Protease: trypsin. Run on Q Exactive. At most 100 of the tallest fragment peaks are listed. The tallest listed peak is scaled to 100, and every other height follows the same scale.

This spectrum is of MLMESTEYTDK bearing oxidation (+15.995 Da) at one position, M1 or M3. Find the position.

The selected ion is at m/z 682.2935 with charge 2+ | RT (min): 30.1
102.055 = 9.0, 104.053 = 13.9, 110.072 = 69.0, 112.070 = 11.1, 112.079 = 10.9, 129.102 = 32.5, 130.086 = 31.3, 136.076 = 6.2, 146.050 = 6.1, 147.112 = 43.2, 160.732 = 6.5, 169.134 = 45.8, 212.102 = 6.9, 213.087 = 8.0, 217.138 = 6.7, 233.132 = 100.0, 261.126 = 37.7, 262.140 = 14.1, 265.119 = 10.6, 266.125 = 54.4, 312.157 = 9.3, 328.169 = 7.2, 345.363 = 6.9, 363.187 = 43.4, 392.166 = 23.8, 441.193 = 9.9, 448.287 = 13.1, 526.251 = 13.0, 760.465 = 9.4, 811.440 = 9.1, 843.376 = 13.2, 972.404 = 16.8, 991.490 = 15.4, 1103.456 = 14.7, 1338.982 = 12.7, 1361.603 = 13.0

b_2 at 261.126 and y_9 at 1103.456 can be explained by M1 but not by M3. The modification is on M1: M[+15.9949]LMESTEYTDK.

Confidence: almost certain
Annotation:
mz,ion
147.112,y_1
262.140,y_2
363.187,y_3
526.251,y_4
843.376,y_7
972.404,y_8
1103.456,y_9
261.126,b_2
392.166,b_3
129.102,y_1-H2O
130.086,y_1-NH3
328.169,b_3-CH4SO
233.132,a_2
265.119,internal-YT
102.055,immonium E
104.053,immonium M
136.076,immonium Y